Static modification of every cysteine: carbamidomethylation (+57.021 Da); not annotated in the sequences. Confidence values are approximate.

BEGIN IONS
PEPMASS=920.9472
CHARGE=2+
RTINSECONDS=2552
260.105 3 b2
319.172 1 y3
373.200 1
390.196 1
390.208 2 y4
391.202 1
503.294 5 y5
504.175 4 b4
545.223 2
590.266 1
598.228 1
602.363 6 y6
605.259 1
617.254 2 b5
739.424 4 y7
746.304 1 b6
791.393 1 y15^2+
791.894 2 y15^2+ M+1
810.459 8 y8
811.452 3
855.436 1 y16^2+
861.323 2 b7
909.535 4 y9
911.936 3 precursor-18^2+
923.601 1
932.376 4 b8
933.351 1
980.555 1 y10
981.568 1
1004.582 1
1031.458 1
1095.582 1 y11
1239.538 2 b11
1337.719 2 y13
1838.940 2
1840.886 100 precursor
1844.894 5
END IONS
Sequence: MQEDLEDAVAHVLASGR (very high, 99%)
PTMs: none | Molecular formula: C76H125N23O28S | Matched intensity: 87% | Cleavages seen: 13 of 16 | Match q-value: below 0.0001 | Order taken from the database: E3-D4, S15-R17

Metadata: The sample comes from Caulobacter vibrioides NA1000. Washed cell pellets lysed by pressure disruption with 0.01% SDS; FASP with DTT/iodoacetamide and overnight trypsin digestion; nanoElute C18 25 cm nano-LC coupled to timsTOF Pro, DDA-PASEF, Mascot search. Experimental condition: strain: NA1000; material: whole cells. Enzyme used for proteolysis: trypsin. The mass spectrometer used for acquisition was timsTOF Pro.